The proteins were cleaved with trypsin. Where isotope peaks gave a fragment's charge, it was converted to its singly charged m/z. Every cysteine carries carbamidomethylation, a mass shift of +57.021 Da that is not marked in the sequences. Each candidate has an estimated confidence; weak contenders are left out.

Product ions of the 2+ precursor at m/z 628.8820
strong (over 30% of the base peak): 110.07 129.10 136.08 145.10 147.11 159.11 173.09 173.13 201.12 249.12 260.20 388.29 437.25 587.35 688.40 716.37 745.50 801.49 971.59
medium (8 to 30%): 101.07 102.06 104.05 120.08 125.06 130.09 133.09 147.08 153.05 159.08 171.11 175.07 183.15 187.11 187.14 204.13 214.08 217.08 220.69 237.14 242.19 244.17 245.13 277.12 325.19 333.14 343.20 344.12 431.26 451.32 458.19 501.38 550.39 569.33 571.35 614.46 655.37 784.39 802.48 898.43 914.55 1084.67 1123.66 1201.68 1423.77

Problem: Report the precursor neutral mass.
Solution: 1255.749 Da. Working: subtract the proton mass 1.00728 from the m/z, then multiply by 2.

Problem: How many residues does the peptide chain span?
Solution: Peptide length = 14 residues.

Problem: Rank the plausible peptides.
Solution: TALGLLTGVGGGLK 0.99

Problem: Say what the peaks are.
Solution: 147.11 = y1, 260.20 = y2, 431.26 = y5, 587.35 = y7, 688.40 = y8, 801.49 = y9, 971.59 = y11, 1084.67 = y12, 173.09 = b2, 343.20 = b4, 129.10 = y1-H2O, 130.09 = y1-NH3, 242.19 = y2-H2O, 325.19 = b4-H2O, 145.10 = a2

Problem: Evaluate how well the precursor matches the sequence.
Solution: The theoretical m/z is 628.8823, which gives an error of -0.4 ppm.

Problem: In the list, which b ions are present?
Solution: b2 and b4.

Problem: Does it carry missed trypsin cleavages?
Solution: None present.

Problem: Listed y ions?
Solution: y1, y2, y5, y7, y8, y9, y11 and y12.